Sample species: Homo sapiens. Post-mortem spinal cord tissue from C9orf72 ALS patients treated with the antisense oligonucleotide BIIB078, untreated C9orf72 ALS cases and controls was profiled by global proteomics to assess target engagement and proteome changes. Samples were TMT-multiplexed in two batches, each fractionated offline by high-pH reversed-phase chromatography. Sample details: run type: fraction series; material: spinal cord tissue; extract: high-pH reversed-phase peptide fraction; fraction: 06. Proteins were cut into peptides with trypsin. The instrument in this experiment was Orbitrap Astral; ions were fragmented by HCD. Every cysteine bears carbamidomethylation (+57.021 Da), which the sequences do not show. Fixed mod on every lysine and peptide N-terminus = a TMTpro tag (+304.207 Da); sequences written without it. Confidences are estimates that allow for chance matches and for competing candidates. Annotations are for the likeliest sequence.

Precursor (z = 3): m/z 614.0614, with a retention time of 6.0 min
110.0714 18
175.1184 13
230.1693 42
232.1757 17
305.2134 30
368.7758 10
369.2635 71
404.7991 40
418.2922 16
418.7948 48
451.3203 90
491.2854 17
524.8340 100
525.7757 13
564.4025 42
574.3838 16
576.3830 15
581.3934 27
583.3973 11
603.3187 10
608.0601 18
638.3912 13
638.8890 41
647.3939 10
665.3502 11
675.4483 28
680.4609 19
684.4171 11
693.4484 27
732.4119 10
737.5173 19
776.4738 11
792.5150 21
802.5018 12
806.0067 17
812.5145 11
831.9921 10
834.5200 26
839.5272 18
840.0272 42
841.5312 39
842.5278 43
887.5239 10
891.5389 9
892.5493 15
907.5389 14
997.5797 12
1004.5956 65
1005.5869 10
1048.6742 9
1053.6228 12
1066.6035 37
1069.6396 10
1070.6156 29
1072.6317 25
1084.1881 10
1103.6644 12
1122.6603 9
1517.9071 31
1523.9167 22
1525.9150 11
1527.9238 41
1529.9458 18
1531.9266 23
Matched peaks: y1 451.3203 | y2 564.4025 | y3 693.4484 | y4 792.5150 | y5 907.5389 | y6 1004.5956 | y7 1103.6644 | b1 737.5173 | b1²⁺ 369.2635 | b2²⁺ 418.7948 | b4 1048.6742 | b4²⁺ 524.8340 | b6²⁺ 638.8890 | y3-H2O 675.4483 | precursor-H2O³⁺ 608.0601 | whole tag 305.2134
Top candidate: KVPDVEIK
Probability: 0.50
Could also be: KVPDVELK 0.50
The sequence fits with Ile and with Leu.
Neutral mass: 1839.162 Da